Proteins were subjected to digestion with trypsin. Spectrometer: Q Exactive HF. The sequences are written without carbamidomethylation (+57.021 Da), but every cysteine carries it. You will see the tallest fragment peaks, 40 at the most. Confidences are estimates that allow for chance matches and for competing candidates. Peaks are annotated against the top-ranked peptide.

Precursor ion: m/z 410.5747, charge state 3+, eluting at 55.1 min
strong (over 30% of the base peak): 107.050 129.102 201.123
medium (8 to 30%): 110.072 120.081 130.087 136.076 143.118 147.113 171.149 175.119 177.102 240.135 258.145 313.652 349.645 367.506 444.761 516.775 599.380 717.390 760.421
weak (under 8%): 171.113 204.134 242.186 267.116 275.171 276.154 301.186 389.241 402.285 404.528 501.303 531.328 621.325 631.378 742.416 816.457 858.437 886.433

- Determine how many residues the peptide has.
  It has 11 residues.

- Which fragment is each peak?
  y1 at 147.11; y2 at 204.13; y3 at 275.17; y6 at 631.38; y7 at 760.42; y8 2+ at 444.76; y9 2+ at 501.30; y1-H2O at 129.10; y1-NH3 at 130.09; y3-NH3 at 258.15; y7-H2O at 742.42; a2 at 201.12

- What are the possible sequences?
  DIIKELDKAGK 99%